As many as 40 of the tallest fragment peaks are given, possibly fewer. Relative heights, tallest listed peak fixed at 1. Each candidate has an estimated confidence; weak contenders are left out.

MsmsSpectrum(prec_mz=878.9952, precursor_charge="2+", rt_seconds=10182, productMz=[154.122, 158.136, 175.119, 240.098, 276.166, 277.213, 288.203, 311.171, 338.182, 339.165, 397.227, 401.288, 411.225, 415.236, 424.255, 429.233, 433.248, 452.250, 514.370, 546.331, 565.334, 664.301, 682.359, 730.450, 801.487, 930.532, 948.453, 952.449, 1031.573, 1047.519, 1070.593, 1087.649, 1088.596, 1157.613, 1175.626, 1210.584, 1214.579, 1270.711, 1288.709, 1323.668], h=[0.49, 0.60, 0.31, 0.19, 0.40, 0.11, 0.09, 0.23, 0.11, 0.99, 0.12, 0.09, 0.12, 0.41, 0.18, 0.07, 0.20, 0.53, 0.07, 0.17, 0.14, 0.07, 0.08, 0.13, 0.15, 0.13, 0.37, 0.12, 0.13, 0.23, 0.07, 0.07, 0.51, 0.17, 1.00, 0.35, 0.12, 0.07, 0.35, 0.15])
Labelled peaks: 175.119 = y1 +R, 288.203 = y2 +L, 401.288 = y3 +I, 514.370 = y4 +I, 730.450 = y6 +SE, 801.487 = y7 +A, 930.532 = y8 +E, 1031.573 = y9 +T, 1088.596 = y10 +G, 1175.626 = y11 +S, 1288.709 = y12 +L, 1070.593 = y10-H2O, 1157.613 = y11-H2O, 1270.711 = y12-H2O, 240.098 = b2-NH3, 338.182 = b3-H2O, 339.165 = b3-NH3, 452.250 = b4-NH3, 565.334 = b5-NH3
Candidate: QQVLLSGTEASEIILR
Confidence: 0.99
Mods: none | Formula: C76H133N21O26 | Monoisotopic mass: 1755.9731 Da | Precursor mass error: +1.6 ppm | Intensity explained: 53% | Bonds covered: 11 of 15 | From protein: CCT-beta (CHLRE_09g416750v5, A0A2K3DG23) | Location: 498-513 | Protein's organism: Chlamydomonas reinhardtii | Precursor neutral mass: 1755.976 Da

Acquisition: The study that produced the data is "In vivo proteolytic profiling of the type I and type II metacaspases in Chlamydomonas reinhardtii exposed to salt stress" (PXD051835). Organism: Chlamydomonas reinhardtii. The sample: material: cells; extract: N-terminal peptides enriched by strong cation exchange; mix: wild type (light label) and metacaspase mutant (heavy label). Digest: trypsin. Fragmentation was carried out by HCD, with Q Exactive HF as the instrument.